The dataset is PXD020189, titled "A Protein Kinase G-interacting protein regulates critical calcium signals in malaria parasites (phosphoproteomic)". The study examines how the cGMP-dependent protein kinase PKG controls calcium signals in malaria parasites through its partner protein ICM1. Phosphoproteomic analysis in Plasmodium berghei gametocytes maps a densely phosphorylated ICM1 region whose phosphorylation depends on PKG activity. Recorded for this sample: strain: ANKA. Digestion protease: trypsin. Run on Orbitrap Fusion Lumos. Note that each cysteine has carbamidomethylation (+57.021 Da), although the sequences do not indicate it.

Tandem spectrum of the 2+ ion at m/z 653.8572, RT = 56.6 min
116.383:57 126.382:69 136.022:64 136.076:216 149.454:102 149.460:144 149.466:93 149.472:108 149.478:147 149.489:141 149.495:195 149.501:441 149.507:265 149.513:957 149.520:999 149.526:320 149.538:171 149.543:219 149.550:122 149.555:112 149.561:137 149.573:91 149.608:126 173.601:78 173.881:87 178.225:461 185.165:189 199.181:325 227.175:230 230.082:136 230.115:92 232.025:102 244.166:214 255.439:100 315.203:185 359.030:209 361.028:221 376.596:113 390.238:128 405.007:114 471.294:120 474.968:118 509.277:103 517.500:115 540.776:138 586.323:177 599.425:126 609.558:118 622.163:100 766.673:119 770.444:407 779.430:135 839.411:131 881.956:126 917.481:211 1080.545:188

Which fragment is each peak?
244.166 -> y2, 315.203 -> y3, 471.294 -> y5, 586.323 -> y6, 770.444 -> y8, 917.481 -> y9, 1080.545 -> y10, 540.776 -> y10(2+), 227.175 -> b2, 390.238 -> b3, 199.181 -> a2, 136.076 -> imm Y

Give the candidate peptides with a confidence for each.
* LLYM(ox)AIDGVAPK (confidence 0.99)

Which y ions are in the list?
y2, y3, y5, y6, y8, y9 and y10.

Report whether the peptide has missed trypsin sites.
No site was missed.

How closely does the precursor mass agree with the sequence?
Compared with the calculated m/z (653.8574), the error amounts to -0.3 ppm.

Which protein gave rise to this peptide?
Exoribonuclease, putative (PBANKA_0810600, A0A509ANH7), residues 117 to 128.